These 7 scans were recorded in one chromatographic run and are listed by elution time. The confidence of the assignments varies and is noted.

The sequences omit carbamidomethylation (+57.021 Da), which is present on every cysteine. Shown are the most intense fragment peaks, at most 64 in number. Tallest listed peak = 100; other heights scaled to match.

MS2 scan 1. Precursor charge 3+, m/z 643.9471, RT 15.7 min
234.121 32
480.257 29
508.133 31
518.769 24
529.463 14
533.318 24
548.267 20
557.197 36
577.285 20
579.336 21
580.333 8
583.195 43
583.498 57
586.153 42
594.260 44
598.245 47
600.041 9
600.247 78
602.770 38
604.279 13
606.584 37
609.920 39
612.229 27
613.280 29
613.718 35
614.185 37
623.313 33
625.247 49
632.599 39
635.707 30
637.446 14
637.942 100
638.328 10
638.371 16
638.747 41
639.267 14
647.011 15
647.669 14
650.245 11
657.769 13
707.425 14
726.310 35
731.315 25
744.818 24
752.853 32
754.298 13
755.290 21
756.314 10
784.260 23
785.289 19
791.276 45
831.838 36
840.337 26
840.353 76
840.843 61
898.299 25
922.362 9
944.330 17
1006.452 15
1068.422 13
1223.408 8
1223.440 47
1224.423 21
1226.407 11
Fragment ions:
594.260  y5
754.298  y6 +C
1223.408  y9 +PY(+79.97)E
840.337  y13²⁺
480.257  b4
579.336  b5 +V
707.425  b6 +K
831.838  y13-NH3²⁺
637.942  prec-H2O³⁺
Best match: IHTQVKPY(+79.97)ECTECGK
Confidence: 90%
Monoisotopic mass: 1928.8162 Da; Protein match: Zinc finger protein 543 (ZNF543, Q08ER8); Neutral mass: 1928.819 Da

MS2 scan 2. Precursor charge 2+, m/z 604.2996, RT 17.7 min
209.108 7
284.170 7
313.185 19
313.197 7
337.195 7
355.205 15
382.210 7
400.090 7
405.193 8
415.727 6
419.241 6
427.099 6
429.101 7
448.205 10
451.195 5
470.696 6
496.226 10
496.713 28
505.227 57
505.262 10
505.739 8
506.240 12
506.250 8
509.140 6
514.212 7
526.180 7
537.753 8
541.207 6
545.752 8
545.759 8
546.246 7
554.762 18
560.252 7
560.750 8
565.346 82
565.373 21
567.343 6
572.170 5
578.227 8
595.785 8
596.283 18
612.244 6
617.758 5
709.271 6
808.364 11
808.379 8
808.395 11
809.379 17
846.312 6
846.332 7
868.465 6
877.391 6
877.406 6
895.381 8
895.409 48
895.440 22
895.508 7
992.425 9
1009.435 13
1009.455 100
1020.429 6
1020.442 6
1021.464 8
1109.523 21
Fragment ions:
284.170  y2 +HK
355.205  y3 +A
565.346  y5 +PL
808.379  y6 +Y(+79.97)
895.409  y7 +S
448.205  y7²⁺
1009.455  y8 +N
505.227  y8²⁺
554.762  y9²⁺ +V
313.185  b3 +VVN
337.195  y3-H2O
877.391  y7-H2O
992.425  y8-NH3
496.226  y8-H2O²⁺
496.713  y8-NH3²⁺
545.759  y9-H2O²⁺
546.246  y9-NH3²⁺
382.210  b4-H2O
595.785  prec-NH3²⁺
419.241  PLAH internal
541.207  SY(+79.97)PL internal
Best match: VVNSY(+79.97)PLAHK
Confidence: 99%
Monoisotopic mass: 1206.5798 Da; Protein match: Probable ATP-dependent RNA helicase DDX20 (DDX20, Q9UHI6); Neutral mass: 1206.585 Da

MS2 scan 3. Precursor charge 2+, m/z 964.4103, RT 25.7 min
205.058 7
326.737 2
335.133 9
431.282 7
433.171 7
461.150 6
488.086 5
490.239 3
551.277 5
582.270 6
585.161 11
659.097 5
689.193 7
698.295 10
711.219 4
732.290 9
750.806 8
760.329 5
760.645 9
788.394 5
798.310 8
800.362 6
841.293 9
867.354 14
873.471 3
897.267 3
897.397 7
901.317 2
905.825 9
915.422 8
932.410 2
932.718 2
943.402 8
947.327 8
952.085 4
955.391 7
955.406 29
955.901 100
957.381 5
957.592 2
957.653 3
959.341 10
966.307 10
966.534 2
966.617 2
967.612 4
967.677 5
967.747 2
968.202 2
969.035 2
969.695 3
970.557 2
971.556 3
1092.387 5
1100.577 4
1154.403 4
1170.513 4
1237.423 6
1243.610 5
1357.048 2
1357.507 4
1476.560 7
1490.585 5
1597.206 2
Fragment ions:
788.394  y7
461.150  b4
760.329  b7 +SVI
897.397  b8 +H
1237.423  b10-H2O
915.422  prec-H3PO4²⁺
955.406  prec-H2O²⁺
955.901  prec-NH3²⁺
Best match: EEDSSVIHY(+79.97)DNEAIAR
Confidence: 90%
Monoisotopic mass: 1926.7997 Da; Protein match: Chromodomain-helicase-DNA-binding protein 3 (CHD3, Q12873); Neutral mass: 1926.806 Da

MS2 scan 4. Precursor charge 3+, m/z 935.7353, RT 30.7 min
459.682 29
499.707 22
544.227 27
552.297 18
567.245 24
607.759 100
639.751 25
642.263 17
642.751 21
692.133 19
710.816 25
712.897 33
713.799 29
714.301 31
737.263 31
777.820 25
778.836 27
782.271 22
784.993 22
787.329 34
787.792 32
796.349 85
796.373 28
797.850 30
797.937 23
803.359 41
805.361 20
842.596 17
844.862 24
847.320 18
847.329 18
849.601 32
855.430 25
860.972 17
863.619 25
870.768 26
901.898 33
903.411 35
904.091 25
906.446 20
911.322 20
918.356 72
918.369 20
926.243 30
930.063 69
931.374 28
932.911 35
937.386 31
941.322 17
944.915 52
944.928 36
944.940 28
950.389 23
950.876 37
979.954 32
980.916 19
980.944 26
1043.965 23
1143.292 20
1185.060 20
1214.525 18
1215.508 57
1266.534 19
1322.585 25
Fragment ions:
906.446  y7
1322.585  y11
796.349  y14²⁺ +PDG
979.954  y18²⁺
847.320  b6
918.356  b7 +A
459.682  b7²⁺
1214.525  b10 +PAQ
607.759  b10²⁺
713.799  b12²⁺ +PD
777.820  b14²⁺ +GA
950.389  b17²⁺ +ESE
787.329  y14-H2O²⁺
930.063  prec-NH3³⁺
714.301  b12²⁺+i
Best match: RRS(+79.97)S(+79.97)TVAPAQPDGAESEWTDVETR
Confidence: 45%
Other candidates: RRSS(+79.97)T(+79.97)VAPAQPDGAESEWTDVETR (confidence 25%); RRS(+79.97)ST(+79.97)VAPAQPDGAESEWTDVETR (confidence 20%)
These differ only in where the modification sits.
Protein match: Kinesin-like protein KIF23 (KIF23, Q02241); Neutral mass: 2804.184 Da

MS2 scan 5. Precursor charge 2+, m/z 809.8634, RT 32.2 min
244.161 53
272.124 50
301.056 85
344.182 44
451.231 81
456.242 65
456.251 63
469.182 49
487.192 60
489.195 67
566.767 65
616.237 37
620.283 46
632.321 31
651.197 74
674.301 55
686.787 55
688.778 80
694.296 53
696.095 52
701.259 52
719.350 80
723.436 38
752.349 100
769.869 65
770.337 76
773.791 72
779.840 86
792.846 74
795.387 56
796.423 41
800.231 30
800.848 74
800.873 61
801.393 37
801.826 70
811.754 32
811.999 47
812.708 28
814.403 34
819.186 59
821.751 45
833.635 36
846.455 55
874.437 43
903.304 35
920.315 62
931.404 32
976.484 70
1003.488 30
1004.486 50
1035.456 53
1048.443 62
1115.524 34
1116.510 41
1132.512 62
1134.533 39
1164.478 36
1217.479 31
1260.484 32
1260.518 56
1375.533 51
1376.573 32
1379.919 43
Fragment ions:
487.192  y3 +Y(+79.97)PK
616.237  y4 +E
1048.443  y7 +RFE
674.301  y10²⁺ +LAD
752.349  y12²⁺ +VG
272.124  b3 +DVG
456.242  b5 +LA
874.437  b8 +DRF
1003.488  b9 +E
1132.512  b10 +E
566.767  b10²⁺
1375.533  b11 +Y(+79.97)
469.182  y3-H2O
1217.479  y9-NH3
694.296  y11-NH3²⁺
800.848  prec-H2O²⁺
Best match: DVGLADRFEEY(+79.97)PK
Confidence: 99%
Monoisotopic mass: 1617.7076 Da; Protein match: N(6)-adenosine-methyltransferase non-catalytic subunit METTL14 (METTL14, Q9HCE5); Neutral mass: 1617.712 Da

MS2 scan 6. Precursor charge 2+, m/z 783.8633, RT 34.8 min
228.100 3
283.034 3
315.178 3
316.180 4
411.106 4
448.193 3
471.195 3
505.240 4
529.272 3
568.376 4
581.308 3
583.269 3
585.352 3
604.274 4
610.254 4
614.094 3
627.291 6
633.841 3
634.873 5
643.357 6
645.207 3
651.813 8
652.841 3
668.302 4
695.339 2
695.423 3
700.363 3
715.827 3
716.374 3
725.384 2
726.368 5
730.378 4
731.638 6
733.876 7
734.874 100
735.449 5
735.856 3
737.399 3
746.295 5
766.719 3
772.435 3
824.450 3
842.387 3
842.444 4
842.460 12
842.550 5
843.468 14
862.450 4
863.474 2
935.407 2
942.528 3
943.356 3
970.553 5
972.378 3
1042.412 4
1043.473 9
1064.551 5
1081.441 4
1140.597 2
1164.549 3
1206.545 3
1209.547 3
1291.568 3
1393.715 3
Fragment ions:
842.460  y7
970.553  y8 +K
700.363  y11²⁺ +DQW
283.034  b2 +S(+79.97)D
935.407  b7
1291.568  b10 +NLE
824.450  y7-H2O
633.841  y10-H2O²⁺
627.291  b5-H3PO4
1064.551  b9-H3PO4
734.874  prec-H3PO4²⁺
Best match: S(+79.97)DQWKPLNLEEK
Confidence: 99%
Monoisotopic mass: 1565.7127 Da; Protein match: Eukaryotic translation initiation factor 4 gamma 1 (EIF4G1, Q04637); Neutral mass: 1565.712 Da

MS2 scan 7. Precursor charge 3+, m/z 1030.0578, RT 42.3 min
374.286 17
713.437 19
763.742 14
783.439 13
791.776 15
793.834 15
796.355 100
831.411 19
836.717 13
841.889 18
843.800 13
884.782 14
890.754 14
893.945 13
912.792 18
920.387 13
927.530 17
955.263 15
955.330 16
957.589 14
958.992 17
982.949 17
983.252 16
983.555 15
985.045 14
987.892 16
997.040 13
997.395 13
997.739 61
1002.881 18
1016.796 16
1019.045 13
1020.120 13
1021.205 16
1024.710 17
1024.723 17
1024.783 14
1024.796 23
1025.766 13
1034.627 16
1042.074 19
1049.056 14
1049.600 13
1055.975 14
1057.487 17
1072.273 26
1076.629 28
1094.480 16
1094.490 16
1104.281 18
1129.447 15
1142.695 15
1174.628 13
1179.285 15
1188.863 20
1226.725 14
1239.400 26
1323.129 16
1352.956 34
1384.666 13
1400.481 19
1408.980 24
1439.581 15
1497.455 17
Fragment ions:
796.355  y14²⁺
1497.455  b14
912.792  b17²⁺ +PDD
1024.796  b19²⁺ +GS(+79.97)
1188.863  b22²⁺ +NDV
1408.980  b26²⁺
1400.481  b26-NH3²⁺
997.395  prec-H3PO4³⁺
Best match: HS(+79.97)TSGTDEGEDGDEPDDGS(+79.97)NDVVDLLPR
Confidence: 20%
Other candidates: HSTS(+79.97)GTDEGEDGDEPDDGS(+79.97)NDVVDLLPR (confidence 20%); HSTSGT(+79.97)DEGEDGDEPDDGS(+79.97)NDVVDLLPR (confidence 10%); HST(+79.97)SGTDEGEDGDEPDDGS(+79.97)NDVVDLLPR (confidence 10%)
These differ only in where the modification sits.
Neutral mass: 3087.152 Da

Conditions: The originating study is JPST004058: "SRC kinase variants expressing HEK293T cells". Sample from Homo sapiens. Recorded for this sample: strain: HEK293T; material: cell lysate; extract: TiO2 phosphopeptide enrichment. The digestion used trypsin.